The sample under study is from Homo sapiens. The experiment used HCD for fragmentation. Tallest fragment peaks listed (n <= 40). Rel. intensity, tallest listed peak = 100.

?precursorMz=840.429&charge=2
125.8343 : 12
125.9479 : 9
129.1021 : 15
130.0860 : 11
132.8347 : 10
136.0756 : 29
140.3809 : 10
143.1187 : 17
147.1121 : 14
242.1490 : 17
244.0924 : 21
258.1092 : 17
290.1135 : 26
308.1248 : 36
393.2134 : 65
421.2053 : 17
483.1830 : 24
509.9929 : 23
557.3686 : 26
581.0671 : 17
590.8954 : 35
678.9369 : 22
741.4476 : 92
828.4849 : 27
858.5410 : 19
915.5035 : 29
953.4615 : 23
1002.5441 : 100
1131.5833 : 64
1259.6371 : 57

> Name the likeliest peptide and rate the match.
YSGIQESSSPSPLSIK (confidence 0.99)

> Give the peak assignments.
147.1121: y1; 557.3686: y5; 741.4476: y7; 828.4849: y8; 915.5035: y9; 1002.5441: y10; 1131.5833: y11; 1259.6371: y12; 308.1248: b3; 421.2053: b4; 129.1021: y1-H2O; 130.0860: y1-NH3; 290.1135: b3-H2O; 393.2134: a4; 242.1490: internal IQ; 258.1092: internal QE; 136.0756: imm Y

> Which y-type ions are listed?
y1, y5, y7, y8, y9, y10, y11 and y12.